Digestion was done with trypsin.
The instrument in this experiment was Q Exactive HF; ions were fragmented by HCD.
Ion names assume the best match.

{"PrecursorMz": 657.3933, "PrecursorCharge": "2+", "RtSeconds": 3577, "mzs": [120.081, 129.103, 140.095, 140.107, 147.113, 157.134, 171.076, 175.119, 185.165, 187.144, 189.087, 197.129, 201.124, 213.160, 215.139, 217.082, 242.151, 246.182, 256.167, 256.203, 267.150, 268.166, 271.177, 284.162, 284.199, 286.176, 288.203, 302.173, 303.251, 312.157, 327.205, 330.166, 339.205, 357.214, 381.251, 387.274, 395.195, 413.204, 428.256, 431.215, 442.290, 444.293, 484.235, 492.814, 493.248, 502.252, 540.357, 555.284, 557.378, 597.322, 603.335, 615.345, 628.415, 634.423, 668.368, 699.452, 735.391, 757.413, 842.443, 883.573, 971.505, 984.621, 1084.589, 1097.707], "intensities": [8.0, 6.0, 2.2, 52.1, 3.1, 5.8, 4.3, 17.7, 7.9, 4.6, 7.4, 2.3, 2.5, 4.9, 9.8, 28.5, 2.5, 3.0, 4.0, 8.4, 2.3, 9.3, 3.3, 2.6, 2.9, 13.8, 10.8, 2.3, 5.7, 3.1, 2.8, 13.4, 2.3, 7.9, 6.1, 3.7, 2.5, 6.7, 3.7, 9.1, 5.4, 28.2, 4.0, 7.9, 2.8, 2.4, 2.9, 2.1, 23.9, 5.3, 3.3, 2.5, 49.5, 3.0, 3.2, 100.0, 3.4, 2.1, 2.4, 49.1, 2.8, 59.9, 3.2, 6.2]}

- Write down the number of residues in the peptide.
  12 residues long.

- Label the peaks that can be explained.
  175.119 [y1], 185.165 [internal VL-CO], 187.144 [internal IT-CO], 189.087 [a2], 197.129 [internal IT-H2O], 213.160 [internal VL], 215.139 [internal IT], 217.082 [b2], 242.151 [internal ALG], 256.167 [internal K[Propionyl]A], 268.166 [internal TK[Propionyl]-H2O], 271.177 [y2-NH3], 286.176 [internal TK[Propionyl]], 288.203 [y2], 302.173 [a3], 312.157 [b3-H2O], 327.205 [internal K[Propionyl]AA], 330.166 [b3], 339.205 [internal TK[Propionyl]A-H2O], 357.214 [internal TK[Propionyl]A], 387.274 [y3], 413.204 [b4-H2O], 431.215 [b4], 442.290 [y8²⁺], 444.293 [y4], 492.814 [y9²⁺], 557.378 [y5], 597.322 [b5-H2O], 628.415 [y6], 668.368 [b6-H2O], 699.452 [y7], 757.413 [b7], 883.573 [y8], 984.621 [y9], 1097.707 [y10]

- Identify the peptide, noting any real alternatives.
  TDITK[Propionyl]AALGVLR
Chance of being right: 0.90
Alternatives: none

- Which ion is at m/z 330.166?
  m/z 330.166 is labelled b3, which refers to the first 3 residues (TDI), charge 1+.